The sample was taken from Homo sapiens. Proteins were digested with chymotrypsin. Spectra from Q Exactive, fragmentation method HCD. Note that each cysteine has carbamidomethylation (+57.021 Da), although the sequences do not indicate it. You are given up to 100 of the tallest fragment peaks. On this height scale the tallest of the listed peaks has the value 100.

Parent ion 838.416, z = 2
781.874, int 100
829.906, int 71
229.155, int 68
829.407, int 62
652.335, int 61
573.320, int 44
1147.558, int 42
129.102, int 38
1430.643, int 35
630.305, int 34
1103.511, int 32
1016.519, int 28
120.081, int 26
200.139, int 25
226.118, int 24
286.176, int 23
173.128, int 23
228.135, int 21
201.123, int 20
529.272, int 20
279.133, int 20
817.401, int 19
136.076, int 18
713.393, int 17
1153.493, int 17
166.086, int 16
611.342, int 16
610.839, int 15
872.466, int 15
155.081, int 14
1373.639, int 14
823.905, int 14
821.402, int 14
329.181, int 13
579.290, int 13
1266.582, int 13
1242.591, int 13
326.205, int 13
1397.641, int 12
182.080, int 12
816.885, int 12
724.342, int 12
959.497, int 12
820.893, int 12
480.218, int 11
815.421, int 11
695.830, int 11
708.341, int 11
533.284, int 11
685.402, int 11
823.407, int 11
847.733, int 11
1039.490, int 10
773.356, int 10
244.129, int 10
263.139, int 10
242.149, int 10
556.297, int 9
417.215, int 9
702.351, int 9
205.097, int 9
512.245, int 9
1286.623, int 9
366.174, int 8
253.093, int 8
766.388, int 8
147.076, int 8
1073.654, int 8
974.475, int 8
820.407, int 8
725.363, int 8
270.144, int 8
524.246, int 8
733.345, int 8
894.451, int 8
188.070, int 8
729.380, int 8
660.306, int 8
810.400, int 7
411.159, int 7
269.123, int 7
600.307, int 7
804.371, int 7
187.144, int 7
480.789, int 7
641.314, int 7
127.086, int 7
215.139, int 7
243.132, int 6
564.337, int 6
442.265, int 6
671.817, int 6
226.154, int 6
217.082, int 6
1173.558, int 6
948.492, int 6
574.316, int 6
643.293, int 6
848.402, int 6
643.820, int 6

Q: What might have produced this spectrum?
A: GSVERMGSGIERMGPL, probability 99%

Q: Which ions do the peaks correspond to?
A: {"y2": 229.155, "y3": 286.176, "y4": 417.215, "y5": 573.320, "y6": 702.351, "y8": 872.466, "y9": 959.497, "y10": 1016.519, "y11": 1147.558, "y12^2": 652.335, "y14^2": 766.388, "b3": 244.129, "b5": 529.272, "b6": 660.306, "b8": 804.371, "b10": 974.475, "b11": 1103.511, "b12^2": 630.305, "b13^2": 695.830, "b14^2": 724.342, "y5-NH3": 556.297, "y12-NH3": 1286.623, "y12-NH3^2": 643.820, "y13-NH3^2": 708.341, "b3-H2O": 226.118, "b5-NH3": 512.245, "b6-NH3": 643.293, "b12-NH3": 1242.591, "b13-NH3": 1373.639, "b14-NH3": 1430.643, "precursor-H2O^2": 829.407, "precursor-NH3^2": 829.906, "GP-CO internal": 127.086, "GP internal": 155.081, "IE-CO internal": 215.139, "IE internal": 243.132}

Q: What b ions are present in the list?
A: b3, b5, b6, b8, b10, b11, b12, b13 and b14.